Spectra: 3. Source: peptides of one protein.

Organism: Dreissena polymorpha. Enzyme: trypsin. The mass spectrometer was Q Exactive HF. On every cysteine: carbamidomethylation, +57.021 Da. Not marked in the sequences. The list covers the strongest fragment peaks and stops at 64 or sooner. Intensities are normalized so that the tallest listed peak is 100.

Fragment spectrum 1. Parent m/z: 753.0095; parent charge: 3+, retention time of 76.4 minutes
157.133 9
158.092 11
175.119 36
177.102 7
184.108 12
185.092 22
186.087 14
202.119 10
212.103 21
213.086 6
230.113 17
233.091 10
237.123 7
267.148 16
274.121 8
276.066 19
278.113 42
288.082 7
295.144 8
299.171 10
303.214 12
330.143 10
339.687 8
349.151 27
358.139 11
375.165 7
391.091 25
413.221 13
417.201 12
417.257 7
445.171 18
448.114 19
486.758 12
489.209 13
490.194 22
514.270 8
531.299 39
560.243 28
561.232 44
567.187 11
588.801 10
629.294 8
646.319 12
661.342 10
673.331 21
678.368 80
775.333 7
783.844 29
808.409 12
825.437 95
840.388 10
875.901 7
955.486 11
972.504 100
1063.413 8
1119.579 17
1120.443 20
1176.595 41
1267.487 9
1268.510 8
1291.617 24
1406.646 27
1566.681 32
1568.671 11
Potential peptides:
1. QTYNAICDDGFFFFNNKR (firm, 99%)
Fragment ions:
| m/z | ion |
|---|---|
| 972.504 | y7 |
| 825.437 | y6 |
| 678.368 | y5 |
| 561.232 | b5-NH3 |
| 278.113 | YN internal |
| 1176.595 | y9 |
| 531.299 | y4 |
| 175.119 | y1 |
| 1566.681 | y12 |
| 783.844 | y12^2 |
| 560.243 | b5-H2O |
| 349.151 | YNA internal |
| 1406.646 | y11 |
| 391.091 | CDD internal |
| 1291.617 | y10 |
| 490.194 | b4-NH3 |
| 212.103 | b2-H2O |
| 673.331 | b6-H2O |
| 1120.443 | b10-H2O |
| 276.066 | CD internal |
| 448.114 | CDDG internal |
| 1119.579 | y8 |
| 230.113 | b2 |
| 267.148 | FF-CO internal |
| 186.087 | NA internal |
| 413.221 | y6^2 |
| 489.209 | b4-H2O |
| 646.319 | y10^2 |
| 808.409 | y6-NH3 |
| 486.758 | y7^2 |
| 303.214 | y2 |
| 158.092 | y1-NH3 |
| 955.486 | y7-NH3 |
| 661.342 | y5-NH3 |
| 840.388 | y13^2 |
| 588.801 | y9^2 |
| 299.171 | NAI internal |
| 202.119 | a2 |
| 274.121 | IC internal |
| 295.144 | FF internal |
| 339.687 | y5^2 |
| 1063.413 | b9-H2O |
| 514.270 | y4-NH3 |
| 775.333 | y12-NH3^2 |
| 288.082 | DDG internal |
| 417.257 | y3 |
| 375.165 | b3-H2O |
| 875.901 | y14^2 |
| 213.086 | b2-NH3 |

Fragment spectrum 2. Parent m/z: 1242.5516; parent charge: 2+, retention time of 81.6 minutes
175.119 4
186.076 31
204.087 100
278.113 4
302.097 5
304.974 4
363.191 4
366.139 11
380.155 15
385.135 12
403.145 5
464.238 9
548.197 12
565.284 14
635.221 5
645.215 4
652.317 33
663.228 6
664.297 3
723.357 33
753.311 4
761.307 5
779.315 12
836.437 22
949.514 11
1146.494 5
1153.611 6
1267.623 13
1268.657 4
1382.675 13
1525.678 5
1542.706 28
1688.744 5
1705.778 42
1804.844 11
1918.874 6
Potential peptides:
1. N(deam)GETYNVYCDNGFLLASTTTDK (firm, 98%)
Fragment ions:
| m/z | ion |
|---|---|
| 1705.778 | y15 |
| 652.317 | y6 |
| 723.357 | y7 |
| 1542.706 | y14 |
| 836.437 | y8 |
| 565.284 | y5 |
| 1382.675 | y13 |
| 385.135 | b4-H2O |
| 548.197 | b5-H2O |
| 779.315 | b7 |
| 1804.844 | y16 |
| 949.514 | y9 |
| 464.238 | y4 |
| 1153.611 | y11 |
| 663.228 | b6-NH3 |
| 1918.874 | y17 |
| 302.097 | b3 |
| 761.307 | b7-H2O |
| 1688.744 | y15-NH3 |
| 403.145 | b4 |
| 1525.678 | y14-NH3 |
| 363.191 | y3 |
| 278.113 | YN internal |

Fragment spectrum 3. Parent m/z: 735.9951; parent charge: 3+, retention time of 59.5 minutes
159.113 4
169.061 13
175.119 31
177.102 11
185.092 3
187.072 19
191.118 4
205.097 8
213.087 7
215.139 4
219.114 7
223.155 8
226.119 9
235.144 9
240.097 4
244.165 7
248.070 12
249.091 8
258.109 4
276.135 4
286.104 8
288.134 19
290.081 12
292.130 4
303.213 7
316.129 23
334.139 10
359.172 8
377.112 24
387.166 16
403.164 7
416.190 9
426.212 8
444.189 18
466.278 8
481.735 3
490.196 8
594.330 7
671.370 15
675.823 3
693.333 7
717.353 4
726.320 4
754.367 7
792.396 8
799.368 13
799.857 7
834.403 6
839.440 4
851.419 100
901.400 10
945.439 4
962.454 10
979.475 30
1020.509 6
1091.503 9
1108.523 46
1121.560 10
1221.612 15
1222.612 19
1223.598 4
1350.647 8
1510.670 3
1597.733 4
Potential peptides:
1. EGFAGFSCEIEQPCQYKGV (firm, 99%)
Fragment ions:
| m/z | ion |
|---|---|
| 851.419 | y7 |
| 1108.523 | y9 |
| 979.475 | y8 |
| 316.129 | b3-H2O |
| 187.072 | b2 |
| 1222.612 | y10 13C |
| 444.189 | b5-H2O |
| 387.166 | b4-H2O |
| 1221.612 | y10 |
| 169.061 | b2-H2O |
| 799.368 | y13^2 |
| 290.081 | CE internal |
| 248.070 | SC internal |
| 177.102 | GF-CO internal |
| 334.139 | b3 |
| 962.454 | y8-NH3 |
| 901.400 | y15^2 |
| 1091.503 | y9-NH3 |
| 226.119 | QP internal |
| 205.097 | GF internal |
| 466.278 | y4 |
| 426.212 | y7^2 |
| 1350.647 | y11 |
| 754.367 | y6 |
| 594.330 | y5 |
| 219.114 | FA internal |
| 834.403 | y7-NH3 |
| 191.118 | FA-CO internal |
| 276.135 | GFA internal |
| 258.109 | EQ internal |
| 1597.733 | y13 |
| 292.130 | QY internal |
| 1510.670 | y12 |
| 481.735 | y8-NH3^2 |
| 675.823 | y11^2 |

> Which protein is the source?
Sushi, von Willebrand factor type A, EGF and pentraxin domain-containing protein 1 (DPMN_153624, A0A9D4J685).

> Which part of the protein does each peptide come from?
NGETYNVYCDNGFLLASTTTDK (282-303), QTYNAICDDGFFFFNNKR (439-456), EGFAGFSCEIEQPCQYKGV (1131-1149).

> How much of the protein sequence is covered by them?
Sequence coverage is 4% (59 of 1313 residues).